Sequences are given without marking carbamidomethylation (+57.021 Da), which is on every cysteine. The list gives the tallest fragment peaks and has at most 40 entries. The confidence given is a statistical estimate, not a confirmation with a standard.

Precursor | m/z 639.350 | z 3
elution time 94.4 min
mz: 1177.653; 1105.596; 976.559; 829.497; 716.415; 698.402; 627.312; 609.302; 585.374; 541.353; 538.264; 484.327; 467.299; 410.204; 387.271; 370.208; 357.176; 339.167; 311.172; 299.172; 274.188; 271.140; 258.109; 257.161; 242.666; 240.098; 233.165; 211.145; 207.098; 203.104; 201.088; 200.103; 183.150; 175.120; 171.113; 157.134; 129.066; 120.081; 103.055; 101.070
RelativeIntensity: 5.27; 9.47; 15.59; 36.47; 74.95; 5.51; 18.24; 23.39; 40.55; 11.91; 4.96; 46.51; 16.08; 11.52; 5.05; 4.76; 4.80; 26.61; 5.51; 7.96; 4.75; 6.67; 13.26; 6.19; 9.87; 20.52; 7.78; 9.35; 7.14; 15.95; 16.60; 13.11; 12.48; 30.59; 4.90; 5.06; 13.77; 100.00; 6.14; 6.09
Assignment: EQVAQAIAEFLMTPIVR
How sure: confident, 99%
Mods: none | Formula: C86H142N22O25S | Share of listed intensity explained: 87% | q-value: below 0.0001 | Protein match: Cyclic nucleotide-binding domain-containing protein (HMPREF9195_01483, A0AA87TEU2) | Protein positions: 357-373 | Stretches of unproven order: E1-Q2, A4-A6, I7-E9
Labelled peaks: 120.081 is Imm-F, 716.415 is y6, 484.327 is y4, 585.374 is y5, 829.497 is y7, 175.120 is y1, 339.167 is b3-H2O, 609.302 is b6-H2O, 240.098 is b2-H2O, 627.312 is b6, 201.088 is internal AE, 467.299 is y4-NH3, 976.559 is y8, 258.109 is b2, 200.103 is internal AQ, 183.150 is internal PI-CO, 410.204 is b4-H2O, 242.666 is y4(2+), 211.145 is internal PI, 299.172 is internal QVA, 271.140 is internal AQA, 257.161 is y2-NH3, 101.070 is Imm-Q, 698.402 is y6-H2O, 387.271 is y3, 538.264 is b5-H2O, 171.113 is internal VA, 357.176 is b3, 370.208 is internal VAQA, 274.188 is y2

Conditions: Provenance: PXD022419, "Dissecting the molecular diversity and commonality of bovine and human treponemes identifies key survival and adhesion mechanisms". Experimental condition: material: cell pellet. The digestion used trypsin. Run on Q Exactive.